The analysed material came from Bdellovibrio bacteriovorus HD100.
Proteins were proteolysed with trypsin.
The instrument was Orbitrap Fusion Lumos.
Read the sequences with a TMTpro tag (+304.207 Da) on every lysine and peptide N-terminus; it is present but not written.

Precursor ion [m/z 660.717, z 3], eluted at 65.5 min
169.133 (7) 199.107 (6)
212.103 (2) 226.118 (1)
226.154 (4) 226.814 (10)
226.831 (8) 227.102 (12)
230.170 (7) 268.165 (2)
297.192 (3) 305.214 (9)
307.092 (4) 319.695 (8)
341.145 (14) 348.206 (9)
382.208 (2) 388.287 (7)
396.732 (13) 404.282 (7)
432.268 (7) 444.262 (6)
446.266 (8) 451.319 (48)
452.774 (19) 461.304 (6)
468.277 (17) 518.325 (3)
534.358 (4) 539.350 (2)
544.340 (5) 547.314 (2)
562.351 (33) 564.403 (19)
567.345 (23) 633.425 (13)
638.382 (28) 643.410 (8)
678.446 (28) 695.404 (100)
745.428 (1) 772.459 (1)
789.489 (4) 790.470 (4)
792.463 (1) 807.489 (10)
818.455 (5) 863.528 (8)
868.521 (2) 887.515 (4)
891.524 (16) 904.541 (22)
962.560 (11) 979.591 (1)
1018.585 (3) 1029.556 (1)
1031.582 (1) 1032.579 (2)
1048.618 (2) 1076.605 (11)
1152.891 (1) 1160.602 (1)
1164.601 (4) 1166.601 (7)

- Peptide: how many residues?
  Number of residues: 13.

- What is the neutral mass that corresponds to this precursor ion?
  It is 1979.129 Da, since (m/z − 1.00728) × 3 gives that value.

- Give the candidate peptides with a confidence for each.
  1. YVAGPVANPENLK [confident]

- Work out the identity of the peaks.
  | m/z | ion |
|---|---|
| 451.319 | y1+ |
| 564.403 | y2+ |
| 678.446 | y3+ |
| 807.489 | y4+ |
| 904.541 | y5+ |
| 452.774 | y5++ |
| 1018.585 | y6+ |
| 468.277 | b1+ |
| 567.345 | b2+ |
| 638.382 | b3+ |
| 695.404 | b4+ |
| 792.463 | b5+ |
| 891.524 | b6+ |
| 962.560 | b7+ |
| 1076.605 | b8+ |
| 887.515 | y5-NH3+ |
| 444.262 | y5-NH3++ |
| 539.350 | a2+ |
| 863.528 | a6+ |
| 199.107 | internal PE-CO |
| 212.103 | internal NP |
| 226.118 | internal AGP |
| 227.102 | internal PE |
| 268.165 | internal PVA |
| 341.145 | internal NPE |
| 382.208 | internal PVAN |
| 305.214 | tag ion |

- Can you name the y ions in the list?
  y1, y2, y3, y4, y5 and y6.

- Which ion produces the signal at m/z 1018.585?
  m/z 1018.585 = y6+; the last 6 residues (NPENLK), charge 1+.